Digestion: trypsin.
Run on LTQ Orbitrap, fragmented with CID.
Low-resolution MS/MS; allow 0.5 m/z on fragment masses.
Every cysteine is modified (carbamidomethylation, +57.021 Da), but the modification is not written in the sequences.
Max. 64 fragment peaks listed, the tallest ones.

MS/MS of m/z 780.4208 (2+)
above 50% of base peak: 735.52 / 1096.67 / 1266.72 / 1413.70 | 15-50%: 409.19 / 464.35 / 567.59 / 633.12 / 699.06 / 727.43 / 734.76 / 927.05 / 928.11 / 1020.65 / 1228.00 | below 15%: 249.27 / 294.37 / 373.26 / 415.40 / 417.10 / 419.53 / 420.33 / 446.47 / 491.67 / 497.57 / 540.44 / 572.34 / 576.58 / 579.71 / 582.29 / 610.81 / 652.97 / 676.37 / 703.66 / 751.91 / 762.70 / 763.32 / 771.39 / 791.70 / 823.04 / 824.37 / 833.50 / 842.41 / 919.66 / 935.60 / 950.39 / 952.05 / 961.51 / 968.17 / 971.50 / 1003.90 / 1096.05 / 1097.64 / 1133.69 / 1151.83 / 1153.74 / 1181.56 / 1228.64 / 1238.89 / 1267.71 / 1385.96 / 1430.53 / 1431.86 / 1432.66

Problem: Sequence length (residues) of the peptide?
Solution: A total of 14 residues.

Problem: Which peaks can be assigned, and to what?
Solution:
y2 +FK: 294.37
y4 +GL: 464.35
y6 +RD: 735.52
y9 +AVD: 1020.65
y10²⁺ +M: 576.58
y11²⁺ +I: 633.12
b4: 409.19
b5 +M: 540.44
b10: 1096.67
b11 +G: 1153.74
b12 +L: 1266.72
b13 +F: 1413.70
y7-NH3: 833.50
y10-H2O: 1133.69
y13-NH3: 1431.86
prec-H2O²⁺: 771.39
b10+i: 1097.64
b12+i: 1267.71

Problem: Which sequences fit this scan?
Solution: [-17.0265]-QALIMAVDRDGLFK 99%

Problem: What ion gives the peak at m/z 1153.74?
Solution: The peak at m/z 1153.74 is assigned to b11, which represents the first 11 residues (QALIMAVDRDG), charge 1+.

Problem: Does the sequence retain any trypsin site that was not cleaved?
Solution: Count: 1. Location: after R9.

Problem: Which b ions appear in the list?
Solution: b4, b5, b10, b11, b12 and b13.

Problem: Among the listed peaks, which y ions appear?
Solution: y2, y4, y6, y9, y10 and y11.